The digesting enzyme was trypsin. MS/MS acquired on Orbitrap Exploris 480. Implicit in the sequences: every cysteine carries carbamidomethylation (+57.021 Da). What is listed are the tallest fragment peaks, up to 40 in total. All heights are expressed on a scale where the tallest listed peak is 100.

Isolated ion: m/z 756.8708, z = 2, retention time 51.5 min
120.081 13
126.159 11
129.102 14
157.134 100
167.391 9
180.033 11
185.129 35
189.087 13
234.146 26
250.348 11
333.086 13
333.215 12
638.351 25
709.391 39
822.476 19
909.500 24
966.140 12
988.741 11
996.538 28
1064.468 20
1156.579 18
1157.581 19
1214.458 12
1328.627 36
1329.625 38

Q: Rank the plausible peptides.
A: AIGDCSSLATGFVSK (secure)

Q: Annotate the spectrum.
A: 120.081 Imm-F | 129.102 y1-H2O | 157.134 a2 | 185.129 b2 | 234.146 y2 | 333.086 int GDC | 333.215 y3 | 638.351 y6 | 709.391 y7 | 822.476 y8 | 909.500 y9 | 996.538 y10 | 1156.579 y11 | 1157.581 y11 iso1 | 1328.627 y13 | 1329.625 y13 iso1